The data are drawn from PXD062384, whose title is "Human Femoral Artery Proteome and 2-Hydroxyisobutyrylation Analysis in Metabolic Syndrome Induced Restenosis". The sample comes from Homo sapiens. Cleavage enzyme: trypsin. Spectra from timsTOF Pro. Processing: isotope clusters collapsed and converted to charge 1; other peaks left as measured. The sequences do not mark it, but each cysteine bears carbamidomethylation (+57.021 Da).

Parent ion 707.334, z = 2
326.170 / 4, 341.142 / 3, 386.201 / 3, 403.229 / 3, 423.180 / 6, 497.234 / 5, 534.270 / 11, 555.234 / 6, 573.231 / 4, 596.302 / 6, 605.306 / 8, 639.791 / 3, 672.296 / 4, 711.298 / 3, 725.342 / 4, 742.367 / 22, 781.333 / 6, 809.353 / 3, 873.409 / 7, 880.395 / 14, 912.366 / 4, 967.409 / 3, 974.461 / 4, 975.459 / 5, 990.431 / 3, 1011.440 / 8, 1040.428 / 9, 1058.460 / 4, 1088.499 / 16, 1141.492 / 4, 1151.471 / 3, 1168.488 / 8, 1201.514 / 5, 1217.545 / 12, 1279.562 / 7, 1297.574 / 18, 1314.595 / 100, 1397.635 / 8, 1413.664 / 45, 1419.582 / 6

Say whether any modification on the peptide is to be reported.
Nope.

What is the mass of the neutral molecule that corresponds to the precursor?
1412.653 Da [(m/z − 1.00728) × 2].

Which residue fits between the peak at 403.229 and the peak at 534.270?
The spacing of 131.041 matches methionine (M), whose residue mass is 131.040.

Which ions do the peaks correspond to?
y3 +QQK at 403.229, y4 +M at 534.270, y5 +A at 605.306, y6 +H at 742.367, y7 +M at 873.409, y8 +T at 974.461, y9 +N at 1088.499, y10 +E at 1217.545, y11 +P at 1314.595, b3 +VPE at 326.170, b6 +NTM at 672.296, b7 +H at 809.353, b8 +A at 880.395, b9 +M at 1011.440, y3-NH3 at 386.201, y6-NH3 at 725.342, y11-NH3 at 1297.574, b4-NH3 at 423.180, parent at 1413.664, internal PENTM at 573.231

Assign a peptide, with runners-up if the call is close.
VPENTMHAMQQK
Probability correct: 99%